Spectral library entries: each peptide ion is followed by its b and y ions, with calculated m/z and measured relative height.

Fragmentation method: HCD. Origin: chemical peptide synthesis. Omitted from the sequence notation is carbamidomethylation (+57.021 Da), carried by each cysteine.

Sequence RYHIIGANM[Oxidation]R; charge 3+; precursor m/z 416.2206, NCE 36
(175.119) 14 y1
(229.119) 11 b3^2
(285.661) 1 b4^2
(320.172) 11 b2
(370.714) 1 b6^2
(436.197) 1 y3
(457.231) 100 b3
(507.234) 2 y4
(564.256) 17 y5
(570.315) 16 b4
(677.340) 6 y6

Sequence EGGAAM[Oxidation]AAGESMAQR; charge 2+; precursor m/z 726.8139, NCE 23
(175.119) 11 y1
(187.071) 1 b2
(244.093) 4 b3
(303.178) 11 y2
(315.130) 8 b4
(374.215) 19 y3
(386.167) 11 b5
(505.255) 10 y4
(533.202) 14 b6
(534.234) 12 y10^2
(569.753) 17 y11^2
(592.287) 37 y5
(604.240) 15 b7
(605.271) 7 y12^2
(633.782) 8 y13^2
(662.293) 4 y14^2
(675.277) 21 b8
(721.330) 14 y6
(732.298) 3 b9
(778.351) 100 y7
(849.388) 70 y8
(861.341) 7 b10
(920.425) 69 y9
(948.373) 1 b11
(1067.461) 38 y10
(1079.413) 1 b12
(1138.498) 17 y11
(1150.450) 1 b13
(1278.509) 1 b14

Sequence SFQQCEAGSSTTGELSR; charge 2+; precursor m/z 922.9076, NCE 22
(175.119) 12 y1
(235.108) 11 b2
(262.151) 29 y2
(363.166) 22 b3
(375.235) 31 y3
(491.225) 24 b4
(504.278) 8 y4
(561.299) 28 y5
(651.255) 20 b5
(662.347) 23 y6
(677.799) 2 y13^2
(741.828) 28 y14^2
(763.394) 20 y7
(780.298) 23 b6
(805.857) 81 y15^2
(850.427) 43 y8
(851.335) 35 b7
(879.392) 7 y16^2
(908.357) 14 b8
(937.458) 32 y9
(994.480) 100 y10
(1065.517) 63 y11
(1082.421) 5 b10
(1183.468) 4 b11
(1194.560) 36 y12
(1284.516) 5 b12
(1341.538) 1 b13
(1354.590) 44 y13
(1470.580) 11 b14
(1482.649) 27 y14
(1583.664) 8 b15
(1610.708) 2 y15
(1670.696) 4 b16